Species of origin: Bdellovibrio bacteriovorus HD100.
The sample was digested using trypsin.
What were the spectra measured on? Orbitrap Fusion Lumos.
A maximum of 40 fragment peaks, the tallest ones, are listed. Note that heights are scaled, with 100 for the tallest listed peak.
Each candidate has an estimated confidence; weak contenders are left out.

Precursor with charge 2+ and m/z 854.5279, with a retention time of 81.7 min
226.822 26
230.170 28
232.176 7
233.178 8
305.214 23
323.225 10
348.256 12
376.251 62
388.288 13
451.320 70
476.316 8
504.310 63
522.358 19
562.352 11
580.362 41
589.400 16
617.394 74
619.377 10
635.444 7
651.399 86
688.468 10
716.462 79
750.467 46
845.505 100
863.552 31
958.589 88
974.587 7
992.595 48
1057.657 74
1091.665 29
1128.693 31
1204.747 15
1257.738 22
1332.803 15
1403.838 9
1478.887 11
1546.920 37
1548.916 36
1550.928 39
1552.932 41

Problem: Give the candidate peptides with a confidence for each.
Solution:
* (tmtpro)-AQLVELVAEK(tmtpro) - very strong

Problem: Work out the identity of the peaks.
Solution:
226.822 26 none
230.170 28 none
232.176 7 none
233.178 8 none
305.214 23 whole tag
323.225 10 none
348.256 12 a1
376.251 62 b1
388.288 13 none
451.320 70 y1
476.316 8 a2
504.310 63 b2
522.358 19 none
562.352 11 y2-H2O
580.362 41 y2
589.400 16 a3
617.394 74 b3
619.377 10 none
635.444 7 none
651.399 86 y3
688.468 10 a4
716.462 79 b4
750.467 46 y4
845.505 100 b5
863.552 31 y5
958.589 88 b6
974.587 7 y6-H2O
992.595 48 y6
1057.657 74 b7
1091.665 29 y7
1128.693 31 b8
1204.747 15 y8
1257.738 22 b9
1332.803 15 y9
1403.838 9 none
1478.887 11 none
1546.920 37 none
1548.916 36 none
1550.928 39 none
1552.932 41 none